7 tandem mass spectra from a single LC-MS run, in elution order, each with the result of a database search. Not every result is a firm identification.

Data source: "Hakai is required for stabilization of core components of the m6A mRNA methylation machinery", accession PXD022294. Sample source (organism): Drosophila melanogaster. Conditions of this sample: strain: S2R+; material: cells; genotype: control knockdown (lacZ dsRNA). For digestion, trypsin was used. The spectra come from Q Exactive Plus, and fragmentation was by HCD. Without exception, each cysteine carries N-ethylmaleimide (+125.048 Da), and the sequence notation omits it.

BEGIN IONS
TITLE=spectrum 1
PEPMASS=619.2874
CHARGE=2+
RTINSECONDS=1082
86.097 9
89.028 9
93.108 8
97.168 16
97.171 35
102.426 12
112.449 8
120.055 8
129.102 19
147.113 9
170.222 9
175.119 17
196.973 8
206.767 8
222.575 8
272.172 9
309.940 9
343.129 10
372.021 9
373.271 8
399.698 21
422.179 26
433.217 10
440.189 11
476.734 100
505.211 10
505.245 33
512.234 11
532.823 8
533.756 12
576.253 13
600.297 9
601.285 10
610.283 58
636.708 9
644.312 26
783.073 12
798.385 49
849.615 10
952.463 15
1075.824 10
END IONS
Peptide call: GGGGGPGPGPGGGGSGR
Match confidence: probable
Also possible: n/a
PTMs: none; Precursor error: +0.6 ppm; Precursor neutral mass: 1236.560 Da; Order taken from the database: P6-G7, P8-G9, P10-G12, G13-G16
Fragment annotation: 175.119: y1; 433.217: y5; 644.312: y8; 798.385: y10; 399.698: y10 2+; 952.463: y12; 476.734: y12 2+; 505.245: y13 2+; 533.756: y14 2+; 440.189: b7; 422.179: b7-H2O; 576.253: b9-H2O; 610.283: precursor-H2O 2+

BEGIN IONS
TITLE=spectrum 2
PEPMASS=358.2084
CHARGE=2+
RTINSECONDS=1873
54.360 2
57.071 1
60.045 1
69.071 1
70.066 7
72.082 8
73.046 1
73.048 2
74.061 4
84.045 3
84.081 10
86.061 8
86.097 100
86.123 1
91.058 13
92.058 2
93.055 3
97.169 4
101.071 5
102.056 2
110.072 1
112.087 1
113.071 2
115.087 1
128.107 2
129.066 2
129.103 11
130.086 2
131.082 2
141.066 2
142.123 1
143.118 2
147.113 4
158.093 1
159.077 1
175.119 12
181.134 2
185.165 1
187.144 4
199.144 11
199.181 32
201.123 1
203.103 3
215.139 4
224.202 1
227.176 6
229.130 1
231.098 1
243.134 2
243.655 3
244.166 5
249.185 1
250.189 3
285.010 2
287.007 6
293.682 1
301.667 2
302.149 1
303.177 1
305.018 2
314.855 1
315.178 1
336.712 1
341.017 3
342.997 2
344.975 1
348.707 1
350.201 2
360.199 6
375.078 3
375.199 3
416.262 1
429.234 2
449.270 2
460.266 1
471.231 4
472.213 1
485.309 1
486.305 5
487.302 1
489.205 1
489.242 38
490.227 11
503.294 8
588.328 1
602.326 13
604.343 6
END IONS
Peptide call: none found
Precursor neutral mass: 714.402 Da

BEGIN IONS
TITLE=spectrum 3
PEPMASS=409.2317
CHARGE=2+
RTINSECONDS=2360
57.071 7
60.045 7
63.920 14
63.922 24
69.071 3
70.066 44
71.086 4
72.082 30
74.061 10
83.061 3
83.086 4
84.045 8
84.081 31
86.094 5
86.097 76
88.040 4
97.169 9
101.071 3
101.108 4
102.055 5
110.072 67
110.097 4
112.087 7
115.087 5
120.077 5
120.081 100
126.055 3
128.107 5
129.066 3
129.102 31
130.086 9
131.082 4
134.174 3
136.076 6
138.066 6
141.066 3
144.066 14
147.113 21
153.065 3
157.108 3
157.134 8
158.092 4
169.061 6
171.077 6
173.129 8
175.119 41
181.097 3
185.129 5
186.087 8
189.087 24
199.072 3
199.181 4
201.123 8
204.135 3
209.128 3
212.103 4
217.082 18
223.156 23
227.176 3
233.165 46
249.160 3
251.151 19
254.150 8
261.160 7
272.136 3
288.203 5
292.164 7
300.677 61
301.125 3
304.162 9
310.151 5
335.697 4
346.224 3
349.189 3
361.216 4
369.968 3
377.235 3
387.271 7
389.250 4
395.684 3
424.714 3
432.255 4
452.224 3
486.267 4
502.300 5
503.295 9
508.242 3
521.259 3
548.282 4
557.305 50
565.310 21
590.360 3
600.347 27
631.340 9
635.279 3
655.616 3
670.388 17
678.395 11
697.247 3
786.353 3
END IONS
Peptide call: no confident match
Precursor neutral mass: 816.449 Da

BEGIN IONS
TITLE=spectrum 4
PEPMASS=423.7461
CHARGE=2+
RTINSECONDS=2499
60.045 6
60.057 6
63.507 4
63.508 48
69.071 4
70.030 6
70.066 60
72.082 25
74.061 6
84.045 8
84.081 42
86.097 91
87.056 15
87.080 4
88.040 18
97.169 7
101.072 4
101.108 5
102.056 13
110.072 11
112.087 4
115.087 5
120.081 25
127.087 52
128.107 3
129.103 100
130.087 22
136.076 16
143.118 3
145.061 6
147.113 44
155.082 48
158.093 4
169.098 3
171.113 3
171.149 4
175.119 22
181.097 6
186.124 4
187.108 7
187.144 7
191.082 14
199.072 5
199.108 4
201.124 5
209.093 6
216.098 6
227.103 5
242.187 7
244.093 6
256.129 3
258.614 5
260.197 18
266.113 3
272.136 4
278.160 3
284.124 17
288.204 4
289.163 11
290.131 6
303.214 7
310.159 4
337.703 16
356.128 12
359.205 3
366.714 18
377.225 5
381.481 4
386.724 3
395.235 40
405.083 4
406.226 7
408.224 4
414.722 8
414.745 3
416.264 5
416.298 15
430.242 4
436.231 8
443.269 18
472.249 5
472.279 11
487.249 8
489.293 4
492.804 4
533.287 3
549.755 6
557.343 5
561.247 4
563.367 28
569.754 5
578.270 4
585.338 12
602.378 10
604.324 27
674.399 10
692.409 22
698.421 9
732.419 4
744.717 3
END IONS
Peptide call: GPEFIRK
Match confidence: probable
Also possible: n/a
PTMs: none; Precursor error: +2.0 ppm; Precursor neutral mass: 845.478 Da; Order taken from the database: none
Fragment annotation: 147.113: y1; 303.214: y2; 416.298: y3; 563.367: y4; 692.409: y5; 395.235: y6 2+; 155.082: b2; 284.124: b3; 129.103: y1-H2O; 130.087: y1-NH3; 674.399: y5-H2O; 337.703: y5-H2O 2+; 386.724: y6-NH3 2+; 266.113: b3-H2O; 127.087: a2; 256.129: a3; 414.745: precursor-H2O 2+; 199.108: PE-CO internal; 209.093: PE-H2O internal; 227.103: PE internal; 70.066: imm P; 84.045: imm E-H2O; 84.081: imm K-NH3; 86.097: imm L/I; 101.108: imm K; 102.056: imm E; 112.087: imm R-NH3; 120.081: imm F

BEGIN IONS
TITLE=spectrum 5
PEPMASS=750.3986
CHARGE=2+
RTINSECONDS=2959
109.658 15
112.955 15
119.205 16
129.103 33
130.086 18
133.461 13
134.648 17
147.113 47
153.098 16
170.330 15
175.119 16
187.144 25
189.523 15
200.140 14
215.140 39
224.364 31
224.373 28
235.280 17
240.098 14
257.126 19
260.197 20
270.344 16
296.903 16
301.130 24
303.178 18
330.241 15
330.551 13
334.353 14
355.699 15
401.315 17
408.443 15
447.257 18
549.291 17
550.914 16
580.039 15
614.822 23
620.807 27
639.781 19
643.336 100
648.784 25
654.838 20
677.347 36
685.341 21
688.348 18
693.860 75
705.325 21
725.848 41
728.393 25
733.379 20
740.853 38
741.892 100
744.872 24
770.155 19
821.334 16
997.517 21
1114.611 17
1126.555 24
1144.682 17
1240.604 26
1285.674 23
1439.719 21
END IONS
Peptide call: ITGNNNNLRENIK
Match confidence: probable
Also possible: n/a
PTMs: none; Precursor error: -1.7 ppm; Precursor neutral mass: 1498.783 Da; Order taken from the database: N5-R9
Fragment annotation: 147.113: y1; 260.197: y2; 1114.611: y9; 614.822: y10 2+; 1285.674: y11; 643.336: y11 2+; 693.860: y12 2+; 215.140: b2; 997.517: b9; 1126.555: b10; 1240.604: b11; 620.807: b11 2+; 677.347: b12 2+; 129.103: y1-H2O; 130.086: y1-NH3; 549.291: y9-NH3 2+; 685.341: y12-NH3 2+; 187.144: a2; 741.892: precursor-NH3 2+

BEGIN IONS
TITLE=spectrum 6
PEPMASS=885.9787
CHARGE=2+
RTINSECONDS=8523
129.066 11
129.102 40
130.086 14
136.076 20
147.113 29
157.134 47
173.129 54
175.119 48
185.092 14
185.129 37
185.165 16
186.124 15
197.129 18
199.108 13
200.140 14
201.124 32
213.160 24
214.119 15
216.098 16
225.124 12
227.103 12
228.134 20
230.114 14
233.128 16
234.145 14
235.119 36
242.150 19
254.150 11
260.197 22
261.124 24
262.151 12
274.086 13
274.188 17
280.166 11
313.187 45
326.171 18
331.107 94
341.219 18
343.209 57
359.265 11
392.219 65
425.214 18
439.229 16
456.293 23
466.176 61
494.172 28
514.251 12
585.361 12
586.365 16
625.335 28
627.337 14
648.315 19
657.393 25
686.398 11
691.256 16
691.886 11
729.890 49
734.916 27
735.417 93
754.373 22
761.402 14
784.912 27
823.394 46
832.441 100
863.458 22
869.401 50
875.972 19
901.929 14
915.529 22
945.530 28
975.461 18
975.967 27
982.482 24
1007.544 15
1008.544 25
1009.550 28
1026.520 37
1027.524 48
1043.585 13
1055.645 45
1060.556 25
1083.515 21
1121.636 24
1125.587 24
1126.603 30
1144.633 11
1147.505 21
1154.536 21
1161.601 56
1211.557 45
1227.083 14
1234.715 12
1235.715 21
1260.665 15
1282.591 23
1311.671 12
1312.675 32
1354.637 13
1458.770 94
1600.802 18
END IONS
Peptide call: no peptide assigned
Precursor neutral mass: 1769.943 Da

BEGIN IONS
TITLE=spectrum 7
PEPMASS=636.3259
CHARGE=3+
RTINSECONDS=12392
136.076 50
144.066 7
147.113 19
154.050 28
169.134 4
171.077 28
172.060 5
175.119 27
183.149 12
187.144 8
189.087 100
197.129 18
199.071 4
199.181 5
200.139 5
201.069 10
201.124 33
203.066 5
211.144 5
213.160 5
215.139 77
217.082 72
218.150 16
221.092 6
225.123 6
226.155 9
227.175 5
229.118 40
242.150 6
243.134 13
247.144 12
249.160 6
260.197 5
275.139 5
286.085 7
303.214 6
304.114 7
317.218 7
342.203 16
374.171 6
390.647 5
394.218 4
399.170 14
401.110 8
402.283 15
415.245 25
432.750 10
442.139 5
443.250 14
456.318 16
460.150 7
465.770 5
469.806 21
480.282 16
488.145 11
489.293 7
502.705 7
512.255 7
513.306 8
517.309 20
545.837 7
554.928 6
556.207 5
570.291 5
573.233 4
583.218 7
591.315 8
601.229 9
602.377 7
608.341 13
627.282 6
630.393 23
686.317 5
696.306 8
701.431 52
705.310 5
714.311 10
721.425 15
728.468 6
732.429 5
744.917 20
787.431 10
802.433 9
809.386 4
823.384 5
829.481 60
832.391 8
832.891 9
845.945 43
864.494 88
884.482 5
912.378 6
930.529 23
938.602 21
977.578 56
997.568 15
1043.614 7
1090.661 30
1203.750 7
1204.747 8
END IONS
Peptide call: unidentified
Precursor neutral mass: 1905.956 Da
A peptide near this m/z would explain some peaks: DLLTPFEPVLK, charge 2, m/z 636.37; its peaks: 147.113: y1; 229.118: b2; 260.197: y2; 342.203: b3; 443.250: b4; 456.318: y4; 732.429: y6; 829.481: y7; 930.529: y8; 1043.614: y9